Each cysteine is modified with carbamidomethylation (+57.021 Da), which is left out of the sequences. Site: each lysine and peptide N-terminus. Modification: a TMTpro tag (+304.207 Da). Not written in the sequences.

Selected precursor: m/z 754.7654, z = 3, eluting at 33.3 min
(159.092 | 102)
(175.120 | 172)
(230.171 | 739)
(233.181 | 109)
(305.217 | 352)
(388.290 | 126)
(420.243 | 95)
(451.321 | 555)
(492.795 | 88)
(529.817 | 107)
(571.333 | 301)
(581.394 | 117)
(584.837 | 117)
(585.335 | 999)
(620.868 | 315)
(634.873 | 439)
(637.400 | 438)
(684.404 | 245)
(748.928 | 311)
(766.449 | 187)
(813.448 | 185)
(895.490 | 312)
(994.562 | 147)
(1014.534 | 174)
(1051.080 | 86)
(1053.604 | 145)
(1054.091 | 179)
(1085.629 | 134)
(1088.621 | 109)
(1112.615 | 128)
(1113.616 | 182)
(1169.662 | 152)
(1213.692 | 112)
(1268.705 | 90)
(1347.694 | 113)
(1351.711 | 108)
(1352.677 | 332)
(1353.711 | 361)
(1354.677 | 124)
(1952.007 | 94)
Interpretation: KSCGQVVEEWK (confidence 0.99)
Modifications: only the fixed ones | Chemical formula: C82[13C]21H167N19[15N]6O28S | Calculated monoisotopic mass: 2261.2660 Da | Error: +3.7 ppm | Share of listed intensity explained: 49% | Cleavages seen: 7 of 10 | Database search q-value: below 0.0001 | Protein match: Sodium/potassium-transporting ATPase subunit beta-2 (Atp1b2, P14231) | Location: 8-18 | Species: Mus musculus
Explained peaks: b5^2+ at 585.335, y1 at 451.321, b6^2+ at 634.873, y2 at 637.400, intact tag at 305.217, y4 at 895.490, b8^2+ at 748.928, b7^2+ at 684.404, y3 at 766.449, b9^2+ at 813.448, b5 at 1169.662, y5 at 994.562, immonium W at 159.092, b3^2+ at 492.795

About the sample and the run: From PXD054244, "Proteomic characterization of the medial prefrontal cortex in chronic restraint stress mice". This sample is of Mus musculus origin. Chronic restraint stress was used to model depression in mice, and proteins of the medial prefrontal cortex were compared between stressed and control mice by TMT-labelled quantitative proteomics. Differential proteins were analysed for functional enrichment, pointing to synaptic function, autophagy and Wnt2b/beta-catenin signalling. Sample details: material: medial prefrontal cortex. Protease used: trypsin. Source instrument: Orbitrap Fusion Lumos.